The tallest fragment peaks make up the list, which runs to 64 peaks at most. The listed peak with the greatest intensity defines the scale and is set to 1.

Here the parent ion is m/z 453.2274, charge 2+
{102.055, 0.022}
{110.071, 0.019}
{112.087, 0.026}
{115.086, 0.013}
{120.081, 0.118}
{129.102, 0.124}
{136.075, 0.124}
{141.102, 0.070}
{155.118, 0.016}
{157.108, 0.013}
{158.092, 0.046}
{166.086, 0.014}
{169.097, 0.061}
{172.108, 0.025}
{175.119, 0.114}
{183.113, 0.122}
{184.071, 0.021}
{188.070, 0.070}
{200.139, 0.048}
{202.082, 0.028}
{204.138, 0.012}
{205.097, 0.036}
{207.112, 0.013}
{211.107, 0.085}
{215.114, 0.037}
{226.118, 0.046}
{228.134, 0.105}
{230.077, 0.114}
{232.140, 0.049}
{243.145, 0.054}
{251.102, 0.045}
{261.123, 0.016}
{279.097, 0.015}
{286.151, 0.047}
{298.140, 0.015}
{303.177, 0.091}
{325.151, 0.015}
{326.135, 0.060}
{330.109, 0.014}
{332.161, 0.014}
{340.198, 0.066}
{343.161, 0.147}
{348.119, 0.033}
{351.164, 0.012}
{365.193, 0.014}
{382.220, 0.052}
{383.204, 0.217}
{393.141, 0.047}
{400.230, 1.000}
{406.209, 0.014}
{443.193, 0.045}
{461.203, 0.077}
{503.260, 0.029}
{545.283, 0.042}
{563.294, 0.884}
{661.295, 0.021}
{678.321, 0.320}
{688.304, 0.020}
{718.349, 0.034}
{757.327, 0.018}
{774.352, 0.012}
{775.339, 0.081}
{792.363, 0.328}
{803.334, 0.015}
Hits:
1. INDYPAGR (high, 99%)
Modifications: none
Formula: C39H60N12O13
Calculated mass: 904.4403 Da
Precursor error: -0.0 ppm
Explained intensity: 80%
Cleavages seen: 7 of 7
Species: Caenorhabditis elegans
Neutral mass: 904.440 Da
Peptide ends: one end was not made by the enzyme
Order not shown by the fragments: none
Fragment ions:
{102.055, 0.022} [unassigned]
{110.071, 0.019} [unassigned]
{112.087, 0.026} [Imm-R-NH3]
{115.086, 0.013} [unassigned]
{120.081, 0.118} [unassigned]
{129.102, 0.124} [unassigned]
{136.075, 0.124} [Imm-Y]
{141.102, 0.070} [int. PA-CO]
{155.118, 0.016} [unassigned]
{157.108, 0.013} [y1-H2O]
{158.092, 0.046} [y1-NH3]
{166.086, 0.014} [unassigned]
{169.097, 0.061} [int. PA]
{172.108, 0.025} [unassigned]
{175.119, 0.114} [y1]
{183.113, 0.122} [unassigned]
{184.071, 0.021} [unassigned]
{188.070, 0.070} [unassigned]
{200.139, 0.048} [a2]
{202.082, 0.028} [int. ND-CO]
{204.138, 0.012} [unassigned]
{205.097, 0.036} [unassigned]
{207.112, 0.013} [unassigned]
{211.107, 0.085} [b2-NH3]
{215.114, 0.037} [y2-NH3]
{226.118, 0.046} [int. PAG]
{228.134, 0.105} [b2]
{230.077, 0.114} [int. ND]
{232.140, 0.049} [y2]
{243.145, 0.054} [unassigned]
{251.102, 0.045} [int. DY-CO]
{261.123, 0.016} [int. YP]
{279.097, 0.015} [int. DY]
{286.151, 0.047} [y3-NH3]
{298.140, 0.015} [unassigned]
{303.177, 0.091} [y3]
{325.151, 0.015} [b3-H2O]
{326.135, 0.060} [b3-NH3]
{330.109, 0.014} [unassigned]
{332.161, 0.014} [int. YPA]
{340.198, 0.066} [unassigned]
{343.161, 0.147} [b3]
{348.119, 0.033} [unassigned]
{351.164, 0.012} [unassigned]
{365.193, 0.014} [unassigned]
{382.220, 0.052} [y4-H2O]
{383.204, 0.217} [y4-NH3]
{393.141, 0.047} [int. NDY]
{400.230, 1.000} [y4]
{406.209, 0.014} [unassigned]
{443.193, 0.045} [unassigned]
{461.203, 0.077} [unassigned]
{503.260, 0.029} [unassigned]
{545.283, 0.042} [unassigned]
{563.294, 0.884} [y5]
{661.295, 0.021} [y6-NH3]
{678.321, 0.320} [y6]
{688.304, 0.020} [unassigned]
{718.349, 0.034} [unassigned]
{757.327, 0.018} [unassigned]
{774.352, 0.012} [y7-H2O]
{775.339, 0.081} [y7-NH3]
{792.363, 0.328} [y7]
{803.334, 0.015} [unassigned]

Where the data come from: This sample is of Caenorhabditis elegans origin. Recorded for this sample: strain: syp-4::ha(ie29); gfp::cosa-1(meIs8); genotype: HA-tagged SYP-4, GFP-tagged COSA-1; material: meiotic nuclei from germline; time: young adult (48 hours after L1); medium: peptone-enriched nematode growth medium with E. coli OP50; treatment: bait: anti-HA antibody (SYP-4::HA); extract: anti-HA immunoprecipitation, in-gel digestion. Proteins were subjected to digestion with chymotrypsin.